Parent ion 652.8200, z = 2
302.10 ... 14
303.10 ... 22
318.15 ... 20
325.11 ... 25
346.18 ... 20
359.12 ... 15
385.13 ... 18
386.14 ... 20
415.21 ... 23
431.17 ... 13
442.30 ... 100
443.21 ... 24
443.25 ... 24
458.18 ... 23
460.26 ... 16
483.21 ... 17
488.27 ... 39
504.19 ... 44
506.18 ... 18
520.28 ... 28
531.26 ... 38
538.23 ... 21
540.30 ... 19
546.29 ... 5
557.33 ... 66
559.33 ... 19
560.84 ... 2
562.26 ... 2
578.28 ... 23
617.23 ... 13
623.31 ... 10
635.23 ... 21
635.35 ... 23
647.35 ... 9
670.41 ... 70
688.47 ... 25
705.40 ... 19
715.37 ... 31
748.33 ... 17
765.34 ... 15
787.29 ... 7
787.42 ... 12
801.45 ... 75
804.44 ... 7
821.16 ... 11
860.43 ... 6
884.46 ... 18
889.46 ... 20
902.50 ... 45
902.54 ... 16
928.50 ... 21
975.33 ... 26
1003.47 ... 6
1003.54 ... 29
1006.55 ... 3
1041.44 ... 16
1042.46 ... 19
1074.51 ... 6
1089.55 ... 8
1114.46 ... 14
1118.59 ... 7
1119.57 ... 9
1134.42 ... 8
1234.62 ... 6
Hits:
  ADDTTMLDVPVK (very high, 99%)
Mods: none; Monoisotopic mass: 1303.6330 Da; Precursor mass error: -5.8 ppm
Interpreted peaks: y4 at 442.30 | y5 at 557.33 | y6 at 670.41 | y7 at 801.45 | y8 at 902.50 | y9 at 1003.54 | y10 at 1118.59 | b3 at 302.10 | b5 at 504.19 | b6 at 635.23 | b7 at 748.33 | y5-NH3 at 540.30 | y8-NH3++ at 443.25 | b4-H2O at 385.13 | b6-H2O at 617.23 | b10-H2O at 1041.44 | internal TML at 346.18

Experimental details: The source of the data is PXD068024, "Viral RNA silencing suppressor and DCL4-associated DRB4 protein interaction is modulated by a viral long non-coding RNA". organism=Nicotiana benthamiana. Conditions of this sample: material: leaf; treatment: TurboID-EYFP-p14 (bait); extract: streptavidin enrichment of biotinylated proteins; dose: 200 µM biotin; time: 40 h post-infiltration plus 6 h biotin; method: timsTOF Pro 2, DDA. The sample was digested using trypsin.